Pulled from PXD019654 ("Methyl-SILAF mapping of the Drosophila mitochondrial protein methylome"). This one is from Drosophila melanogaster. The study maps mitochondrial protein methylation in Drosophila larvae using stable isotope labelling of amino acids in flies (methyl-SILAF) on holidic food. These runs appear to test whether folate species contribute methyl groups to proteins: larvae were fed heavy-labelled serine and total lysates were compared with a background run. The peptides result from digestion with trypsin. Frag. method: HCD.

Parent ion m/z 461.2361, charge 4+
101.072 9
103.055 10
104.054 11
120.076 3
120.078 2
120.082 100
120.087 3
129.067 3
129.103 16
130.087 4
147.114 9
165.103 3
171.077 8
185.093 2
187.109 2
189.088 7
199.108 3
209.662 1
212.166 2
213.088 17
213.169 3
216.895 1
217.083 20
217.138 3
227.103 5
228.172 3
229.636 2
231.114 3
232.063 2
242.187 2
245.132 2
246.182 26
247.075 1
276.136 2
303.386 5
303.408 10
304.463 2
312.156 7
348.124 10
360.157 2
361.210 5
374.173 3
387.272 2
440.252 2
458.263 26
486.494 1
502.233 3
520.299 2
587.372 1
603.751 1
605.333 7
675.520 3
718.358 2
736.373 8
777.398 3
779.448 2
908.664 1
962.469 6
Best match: TDMLKFPEFQFPDVK (confident)
Mods: none
Formula: C87H128N18O24S
Calculated mass: 1840.9070 Da
Backbone bonds with an ion: 9 of 14
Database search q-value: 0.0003
Organism: Drosophila melanogaster
Residues the ladder does not order: T1-D2, L4-F6, P7-E8, F9-Q10
Peak annotations: immonium Q at 101.072; immonium M at 104.054; immonium F at 120.082; y(1)-18 at 129.103; y(1)-17 at 130.087; y(1) at 147.114; PD-28 internal at 185.093; a(2) at 189.088; PE-28 internal at 199.108; PD internal at 213.088; b(2) at 217.083; ML-28 internal at 217.138; PE internal at 227.103; y(2)-18 at 228.172; y(4)^2 at 229.636; LK internal at 242.187; ML internal at 245.132; y(2) at 246.182; DM internal at 247.075; FQ internal at 276.136; PDV internal at 312.156; b(3) at 348.124; FPD internal at 360.157; y(3) at 361.210; FPE internal at 374.173; y(4)-18 at 440.252; y(4) at 458.263; PEFQ internal at 502.233; MLKF internal at 520.299; y(5) at 605.333; b(6)-18 at 718.358; b(6) at 736.373; b(8) at 962.469